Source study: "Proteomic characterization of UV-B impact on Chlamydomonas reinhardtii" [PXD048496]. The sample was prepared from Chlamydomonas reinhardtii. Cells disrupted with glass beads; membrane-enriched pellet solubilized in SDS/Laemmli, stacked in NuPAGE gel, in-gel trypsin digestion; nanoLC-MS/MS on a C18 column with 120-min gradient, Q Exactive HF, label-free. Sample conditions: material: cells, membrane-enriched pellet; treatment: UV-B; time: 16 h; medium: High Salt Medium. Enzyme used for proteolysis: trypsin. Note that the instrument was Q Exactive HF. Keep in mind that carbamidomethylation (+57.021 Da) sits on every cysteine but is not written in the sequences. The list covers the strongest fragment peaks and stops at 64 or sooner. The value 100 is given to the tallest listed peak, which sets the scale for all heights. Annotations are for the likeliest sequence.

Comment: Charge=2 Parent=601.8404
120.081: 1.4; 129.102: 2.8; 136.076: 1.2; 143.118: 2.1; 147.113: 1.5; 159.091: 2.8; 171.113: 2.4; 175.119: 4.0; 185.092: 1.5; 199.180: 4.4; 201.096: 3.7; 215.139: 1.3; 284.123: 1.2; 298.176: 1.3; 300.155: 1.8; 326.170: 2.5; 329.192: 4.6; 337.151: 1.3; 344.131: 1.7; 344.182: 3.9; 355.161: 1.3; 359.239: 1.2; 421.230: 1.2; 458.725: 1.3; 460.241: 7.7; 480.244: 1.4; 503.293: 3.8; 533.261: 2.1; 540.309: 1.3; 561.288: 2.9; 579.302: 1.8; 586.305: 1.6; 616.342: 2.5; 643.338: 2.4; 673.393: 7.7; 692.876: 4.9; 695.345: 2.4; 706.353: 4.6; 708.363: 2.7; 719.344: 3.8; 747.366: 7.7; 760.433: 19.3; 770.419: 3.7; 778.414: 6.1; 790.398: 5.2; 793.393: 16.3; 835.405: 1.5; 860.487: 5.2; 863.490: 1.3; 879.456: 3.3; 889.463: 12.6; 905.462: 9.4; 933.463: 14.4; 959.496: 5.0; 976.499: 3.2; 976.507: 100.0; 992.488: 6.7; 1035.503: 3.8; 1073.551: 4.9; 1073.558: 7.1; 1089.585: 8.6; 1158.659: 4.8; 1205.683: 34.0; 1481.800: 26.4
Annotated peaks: 143.118 (internal GI-CO); 171.113 (internal GI); 175.119 (y1); 199.180 (a2); 480.244 (y10-NH3 2+); 503.293 (y5); 673.393 (y7); 760.433 (y8); 889.463 (y9); 959.496 (y10-NH3); 976.507 (y10); 1089.585 (y11)
Top candidate: ILSESGIASGIR (99%)
Calculated monoisotopic mass: 1201.6667 Da; Precursor error: -0.3 ppm; Backbone bonds with an ion: 7 of 11; Protein match: Alanine--tRNA ligase (CHLRE_08g368900v5, A0A2K3DH31); Protein positions: 766-777; Stretches of unproven order: G6-I7, A8-I11